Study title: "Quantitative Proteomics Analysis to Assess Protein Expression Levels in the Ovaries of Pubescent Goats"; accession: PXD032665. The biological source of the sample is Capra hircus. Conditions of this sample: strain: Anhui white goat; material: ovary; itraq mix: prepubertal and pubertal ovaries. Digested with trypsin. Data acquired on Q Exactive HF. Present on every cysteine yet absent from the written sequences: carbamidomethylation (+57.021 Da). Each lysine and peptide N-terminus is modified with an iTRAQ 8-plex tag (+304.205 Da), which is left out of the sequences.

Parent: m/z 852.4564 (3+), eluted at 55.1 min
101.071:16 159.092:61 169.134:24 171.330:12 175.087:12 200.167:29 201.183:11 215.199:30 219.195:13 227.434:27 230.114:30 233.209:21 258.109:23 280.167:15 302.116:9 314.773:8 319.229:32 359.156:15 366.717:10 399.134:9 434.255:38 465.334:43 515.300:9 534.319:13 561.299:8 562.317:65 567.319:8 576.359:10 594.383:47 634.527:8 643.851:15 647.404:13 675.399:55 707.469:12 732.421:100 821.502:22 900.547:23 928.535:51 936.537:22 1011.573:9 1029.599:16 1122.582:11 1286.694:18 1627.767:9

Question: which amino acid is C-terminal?
Lysine, K.

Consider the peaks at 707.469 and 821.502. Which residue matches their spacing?
Taking the difference yields 114.033, in agreement with asparagine (N), residue mass 114.043.

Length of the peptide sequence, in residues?
Length: 16 residues.

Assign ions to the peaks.
101.071 imm Q
159.092 imm W
230.114 int TQ
258.109 int QE
302.116 int WD
359.156 int TQE
434.255 b1
534.319 a2
562.317 b2
576.359 y2-H2O
594.383 y2
647.404 a3
675.399 b3
707.469 y3
732.421 b4
821.502 y4
900.547 a6
928.535 b6
936.537 y5
1011.573 b7-H2O
1029.599 b7
1286.694 b9

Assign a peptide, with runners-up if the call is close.
1. EQLGPVTQEFWDNLE[Methyl]K [high]

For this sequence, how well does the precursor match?
theoretical_mz=852.4582; error=-2.2 ppm.

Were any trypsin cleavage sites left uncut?
No missed sites.

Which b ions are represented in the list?
b1, b2, b3, b4, b6, b7 and b9.